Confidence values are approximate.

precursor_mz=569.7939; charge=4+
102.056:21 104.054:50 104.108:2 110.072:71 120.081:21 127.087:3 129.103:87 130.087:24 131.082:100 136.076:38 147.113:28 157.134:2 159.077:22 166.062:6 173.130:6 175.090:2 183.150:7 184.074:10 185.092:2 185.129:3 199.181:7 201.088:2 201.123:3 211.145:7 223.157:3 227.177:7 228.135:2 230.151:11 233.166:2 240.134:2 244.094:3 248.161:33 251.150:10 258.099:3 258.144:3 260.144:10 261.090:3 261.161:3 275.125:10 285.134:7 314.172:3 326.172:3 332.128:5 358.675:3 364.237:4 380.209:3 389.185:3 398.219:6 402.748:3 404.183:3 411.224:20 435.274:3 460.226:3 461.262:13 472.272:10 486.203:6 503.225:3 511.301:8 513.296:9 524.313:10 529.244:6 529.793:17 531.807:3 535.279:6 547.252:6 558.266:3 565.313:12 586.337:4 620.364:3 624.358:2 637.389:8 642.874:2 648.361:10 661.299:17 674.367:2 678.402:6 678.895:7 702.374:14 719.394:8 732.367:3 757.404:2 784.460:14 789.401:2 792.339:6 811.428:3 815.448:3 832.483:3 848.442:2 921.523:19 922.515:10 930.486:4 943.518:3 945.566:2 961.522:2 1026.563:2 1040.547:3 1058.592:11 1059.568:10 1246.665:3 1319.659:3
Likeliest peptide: SAMKENMEALIHHFLLYTK, probability 99%
PTMs: none | Formula: C103H162N26O28S2 | Explained intensity: 78% | Bond coverage: 15 of 18 | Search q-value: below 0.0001 | Protein match: NADH-ubiquinone oxidoreductase 49 kDa subunit, mitochondrial (nuo-49, P22142) | Position in protein: 384-402 | Organism: Neurospora crassa | Measured neutral mass: 2275.146 Da | Order not fixed by the main ion series: S1-A2, M3-E5
Labelled peaks: 147.113 is y1; 248.161 is y2; 411.224 is y3; 524.313 is y4; 637.389 is y5; 784.460 is y6; 921.523 is y7; 461.262 is y7(2+); 1058.592 is y8; 529.793 is y8(2+); 586.337 is y9(2+); 642.874 is y10(2+); 678.402 is y11(2+); 159.077 is b2; 547.252 is b5; 661.299 is b6; 792.339 is b7; 129.103 is y1-H2O; 130.087 is y1-NH3; 230.151 is y2-H2O; 620.364 is y5-NH3; 529.244 is b5-H2O; 131.082 is a2; 157.134 is int(AL-CO); 185.129 is int(AL); 199.181 is int(LI-CO); 201.088 is int(EA); 223.157 is int(IH-CO); 227.177 is int(LI); 233.166 is int(FL-CO); 240.134 is int(KE-H2O); 244.094 is int(EN); 251.150 is int(IH); 258.144 is int(KE); 260.144 is int(MK); 261.090 is int(ME); 261.161 is int(FL); 275.125 is int(HH); 285.134 is int(HF); 314.172 is int(EAL); 332.128 is int(MEA); 364.237 is int(LIH); 389.185 is int(MKE); 398.219 is int(HFL); 435.274 is int(ALIH); 460.226 is int(AMKE); 511.301 is int(HFLL); 535.279 is int(IHHF); 102.056 is immonium E; 104.054 is immonium M; 110.072 is immonium H; 120.081 is immonium F; 136.076 is immonium Y

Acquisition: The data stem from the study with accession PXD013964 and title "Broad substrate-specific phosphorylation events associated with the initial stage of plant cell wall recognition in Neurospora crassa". The sample was obtained from Neurospora crassa. Sample conditions: strain: FGSC 2489; genotype: wild type; medium: Vogel's salts, pre-grown on 2% sucrose; treatment: D-xylose; dose: 2 mM; time: 2 minute. Enzymatic digestion was performed using trypsin. The mass spectrometer was Q Exactive.